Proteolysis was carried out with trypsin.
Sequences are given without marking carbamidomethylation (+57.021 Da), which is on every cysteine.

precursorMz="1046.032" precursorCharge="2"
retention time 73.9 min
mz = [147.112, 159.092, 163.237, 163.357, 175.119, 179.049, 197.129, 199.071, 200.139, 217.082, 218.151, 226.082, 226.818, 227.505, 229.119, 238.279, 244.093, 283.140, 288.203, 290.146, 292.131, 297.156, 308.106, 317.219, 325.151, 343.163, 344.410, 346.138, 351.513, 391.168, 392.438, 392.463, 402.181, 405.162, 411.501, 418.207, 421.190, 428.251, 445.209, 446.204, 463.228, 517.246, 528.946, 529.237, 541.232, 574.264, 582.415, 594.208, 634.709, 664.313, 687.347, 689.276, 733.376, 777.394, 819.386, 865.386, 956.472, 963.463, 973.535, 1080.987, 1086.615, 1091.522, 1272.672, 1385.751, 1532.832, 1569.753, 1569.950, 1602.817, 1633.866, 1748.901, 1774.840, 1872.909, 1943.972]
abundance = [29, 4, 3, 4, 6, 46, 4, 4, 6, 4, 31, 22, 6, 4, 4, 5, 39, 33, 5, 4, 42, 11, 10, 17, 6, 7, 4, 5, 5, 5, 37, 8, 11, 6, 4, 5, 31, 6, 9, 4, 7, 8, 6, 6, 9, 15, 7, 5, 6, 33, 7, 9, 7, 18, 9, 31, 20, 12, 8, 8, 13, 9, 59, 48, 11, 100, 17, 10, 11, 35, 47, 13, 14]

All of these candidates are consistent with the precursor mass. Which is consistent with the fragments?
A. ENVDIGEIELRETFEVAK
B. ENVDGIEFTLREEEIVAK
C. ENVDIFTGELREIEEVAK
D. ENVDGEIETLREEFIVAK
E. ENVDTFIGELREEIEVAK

It is E, ENVDTFIGELREEIEVAK. b and y ions with a match: 8 for A, 10 for B, 12 for C, 8 for D and 14 for E.

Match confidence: 0.99
What each peak is:
147.112,y1
200.139,y2-18
218.151,y2
226.082,b2-18
244.093,b2
317.219,y3
325.151,b3-18
343.163,b3
428.251,y4-18
541.232,b5-18
689.276,b6-17
819.386,b7
973.535,y8
1086.615,y9
1272.672,y11
1385.751,y12
1532.832,y13
1633.866,y14
1748.901,y15
1774.840,b15
1943.972,y17-18